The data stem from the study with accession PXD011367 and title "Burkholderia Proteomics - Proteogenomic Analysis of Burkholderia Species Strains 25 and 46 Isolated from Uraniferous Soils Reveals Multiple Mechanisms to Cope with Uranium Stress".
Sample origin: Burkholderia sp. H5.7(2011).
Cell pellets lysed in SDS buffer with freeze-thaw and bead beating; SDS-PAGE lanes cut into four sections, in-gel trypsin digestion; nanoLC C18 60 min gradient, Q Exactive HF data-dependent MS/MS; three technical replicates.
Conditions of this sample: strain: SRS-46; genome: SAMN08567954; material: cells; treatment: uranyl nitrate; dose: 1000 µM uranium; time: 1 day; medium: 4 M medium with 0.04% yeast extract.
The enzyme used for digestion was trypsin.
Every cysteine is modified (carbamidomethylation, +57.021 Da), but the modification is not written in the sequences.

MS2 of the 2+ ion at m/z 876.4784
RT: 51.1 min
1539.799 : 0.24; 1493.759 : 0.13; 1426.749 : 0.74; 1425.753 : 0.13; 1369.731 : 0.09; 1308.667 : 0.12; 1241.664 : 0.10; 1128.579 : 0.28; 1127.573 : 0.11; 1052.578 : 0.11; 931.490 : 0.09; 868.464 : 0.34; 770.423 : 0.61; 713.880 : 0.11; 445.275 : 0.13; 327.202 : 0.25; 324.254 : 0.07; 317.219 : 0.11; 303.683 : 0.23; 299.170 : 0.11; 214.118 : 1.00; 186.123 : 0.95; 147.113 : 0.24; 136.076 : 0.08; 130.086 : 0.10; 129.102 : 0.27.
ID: NVIGQIYSRFEGAGLK
Probability correct: 0.90
PTMs: none; Chemical formula: C79H126N22O23; Theoretical neutral mass: 1750.9366 Da; Measured neutral mass: 1750.942 Da; Order taken from the database: N1-V2, G4-I6, Y7-E11, G12-A13, G14-L15
What each peak is: 129.10 (y1-H2O+); 130.09 (y1-NH3+); 136.08 (Y immonium); 147.11 (y1+); 186.12 (a2+); 214.12 (b2+); 299.17 (int(IGQ)); 317.22 (y3+); 327.20 (b3+); 445.28 (y5+); 770.42 (b7-H2O+); 1127.57 (y10+); 1425.75 (y13+)